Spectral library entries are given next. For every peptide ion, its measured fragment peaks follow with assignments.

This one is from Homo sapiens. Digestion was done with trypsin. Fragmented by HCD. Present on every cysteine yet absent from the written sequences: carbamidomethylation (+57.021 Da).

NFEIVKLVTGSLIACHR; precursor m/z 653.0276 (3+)
110.071 45 imm. H
120.081 100 imm. F
129.102 91
136.076 38
175.119 37 y(1)
183.113 18
200.139 55
201.123 20
211.144 12
234.123 30 a(2)
262.118 17 b(2)
288.203 17
329.192 4
332.127 7
341.254 4 int(IVK)
341.667 6
371.192 4
391.161 11 b(3)
417.246 7
430.241 7
469.289 26
472.209 10 y(3)
488.283 10
512.235 9
526.235 22
543.246 31 y(4)
592.256 10
656.275 19
656.331 23 y(5)
656.778 32
691.794 17
692.295 26
708.409 7
741.328 3
743.458 5
769.413 6 y(6)
795.415 4
803.389 6
804.387 7
821.952 7
840.519 29
856.447 7 y(7)
904.399 6
913.461 11 y(8)
937.574 17
950.455 11
1014.510 16 y(9)
1049.521 6
1051.452 9
1061.549 6
1113.582 13 y(10)
1171.646 3
1178.574 5
1179.568 7
1183.512 4
1206.647 4
1226.660 7 y(11)
1354.765 2 y(12)
1382.583 4
Match probability: 99%

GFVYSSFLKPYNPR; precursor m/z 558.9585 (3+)
110.071 42
120.081 100 imm. F
129.102 55
136.076 44 imm. Y
175.119 68 y(1)
177.102 27 a(2)
200.139 7
201.123 10
205.097 11 b(2)
219.113 7
271.176 10
272.158 7
305.161 11
322.187 20
342.591 11
371.101 7
393.224 52
434.639 8
440.123 11
448.635 9
456.652 13
470.650 21
506.185 9
508.251 68
524.703 9
593.235 6
612.152 12
619.283 18
637.293 64
640.148 21
646.330 27 y(5)
736.361 34
763.344 5
768.206 10
774.427 9 y(6)
793.407 5
809.349 7
847.394 6
864.420 4
887.510 6 y(7)
896.263 13
905.515 4
940.294 3
963.512 2
975.454 3
992.479 8
1034.584 2 y(8)
1048.406 1
1121.606 2 y(9)
1208.645 3 y(10)
Match probability: 99%